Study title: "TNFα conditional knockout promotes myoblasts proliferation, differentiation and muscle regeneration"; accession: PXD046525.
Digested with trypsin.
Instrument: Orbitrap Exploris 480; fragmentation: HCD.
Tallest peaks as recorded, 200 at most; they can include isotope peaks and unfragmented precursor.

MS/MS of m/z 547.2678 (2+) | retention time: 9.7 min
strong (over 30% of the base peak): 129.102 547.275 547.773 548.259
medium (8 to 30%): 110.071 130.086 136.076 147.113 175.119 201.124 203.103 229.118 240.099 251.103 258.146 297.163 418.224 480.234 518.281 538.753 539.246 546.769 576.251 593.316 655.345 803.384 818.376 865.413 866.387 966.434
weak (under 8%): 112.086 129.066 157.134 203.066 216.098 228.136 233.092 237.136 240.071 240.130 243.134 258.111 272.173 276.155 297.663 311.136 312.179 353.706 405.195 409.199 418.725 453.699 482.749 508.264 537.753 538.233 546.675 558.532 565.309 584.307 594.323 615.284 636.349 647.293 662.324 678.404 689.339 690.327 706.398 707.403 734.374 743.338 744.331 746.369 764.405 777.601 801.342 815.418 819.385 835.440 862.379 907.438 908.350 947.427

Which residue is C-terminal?
Lysine (K)

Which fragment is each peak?
mz,ion
147.11,y1 +K
276.16,y2 +E
405.20,y3 +E
518.28,y4 +L
655.35,y5 +H
240.10,b2 +[Gln->pyro-Glu]-QQ
311.14,b3 +A
576.25,b5 +QH
689.34,b6 +L
818.38,b7 +E
947.43,b8 +E
129.10,y1-H2O
130.09,y1-NH3
258.15,y2-H2O
482.75,y8-H2O²⁺
801.34,b7-NH3
548.26,a5
538.75,precursor-NH3²⁺
110.07,H immonium
819.39,b7+i

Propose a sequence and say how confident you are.
[Gln->pyro-Glu]-QQAQHLEEK
Assignment confidence: confident

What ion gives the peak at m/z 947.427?
m/z 947.427: b8, the first 8 residues (QQAQHLEE), charge 1+.

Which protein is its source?
A-kinase anchor protein 13 (Akap13, E9Q394), residues 2554 to 2562.

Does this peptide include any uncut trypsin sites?
Missed cleavages: none.